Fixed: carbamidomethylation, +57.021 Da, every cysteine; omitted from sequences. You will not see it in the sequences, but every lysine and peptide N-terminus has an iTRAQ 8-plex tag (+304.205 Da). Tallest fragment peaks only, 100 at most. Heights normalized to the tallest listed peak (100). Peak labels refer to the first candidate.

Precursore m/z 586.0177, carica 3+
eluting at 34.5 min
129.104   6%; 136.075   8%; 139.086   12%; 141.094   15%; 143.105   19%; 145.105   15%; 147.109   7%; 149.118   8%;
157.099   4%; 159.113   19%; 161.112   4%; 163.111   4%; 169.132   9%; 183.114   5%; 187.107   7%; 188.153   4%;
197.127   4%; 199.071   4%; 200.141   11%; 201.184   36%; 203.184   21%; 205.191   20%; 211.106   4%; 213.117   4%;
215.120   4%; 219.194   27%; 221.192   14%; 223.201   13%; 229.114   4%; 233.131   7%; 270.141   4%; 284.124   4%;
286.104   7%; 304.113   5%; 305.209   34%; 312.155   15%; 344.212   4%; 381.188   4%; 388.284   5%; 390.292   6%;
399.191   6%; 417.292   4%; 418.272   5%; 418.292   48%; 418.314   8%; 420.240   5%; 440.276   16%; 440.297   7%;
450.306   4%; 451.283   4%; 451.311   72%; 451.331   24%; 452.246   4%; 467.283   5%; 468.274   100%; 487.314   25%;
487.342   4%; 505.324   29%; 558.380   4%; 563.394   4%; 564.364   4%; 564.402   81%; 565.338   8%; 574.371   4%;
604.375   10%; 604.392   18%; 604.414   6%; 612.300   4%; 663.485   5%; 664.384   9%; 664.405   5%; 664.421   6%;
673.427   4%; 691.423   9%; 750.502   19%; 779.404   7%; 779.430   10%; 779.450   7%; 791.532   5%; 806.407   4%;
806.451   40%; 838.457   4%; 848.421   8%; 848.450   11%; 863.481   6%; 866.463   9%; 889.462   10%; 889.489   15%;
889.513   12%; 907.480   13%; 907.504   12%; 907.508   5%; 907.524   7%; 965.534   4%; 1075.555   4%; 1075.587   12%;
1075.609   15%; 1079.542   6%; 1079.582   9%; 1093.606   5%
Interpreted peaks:
286.104 → int(SDT-H2O)
304.113 → int(SDT)
305.209 → tag ion
390.292 → a1
418.292 → b1
451.311 → y1
487.314 → b2-H2O
505.324 → b2
564.402 → y2
604.392 → b3
673.427 → b4-H2O
691.423 → b4
750.502 → y4
806.451 → b5
889.489 → b6-H2O
907.504 → b6
1075.587 → b8-H2O
1093.606 → b8
Interpretation: ISVSDTVSVLK (confidence 0.90)
Mass error: -16.5 ppm
Explained intensity: 36%
Backbone bonds with an ion: 10 of 10
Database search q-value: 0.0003
Stretches of unproven order: none

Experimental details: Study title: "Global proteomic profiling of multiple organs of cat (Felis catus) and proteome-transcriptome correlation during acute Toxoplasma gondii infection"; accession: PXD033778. Material from Felis catus was analysed. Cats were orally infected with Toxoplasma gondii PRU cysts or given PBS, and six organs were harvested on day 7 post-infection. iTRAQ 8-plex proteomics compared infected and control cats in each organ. The peptides come from proteins digested with trypsin. Instrument | TripleTOF 5600.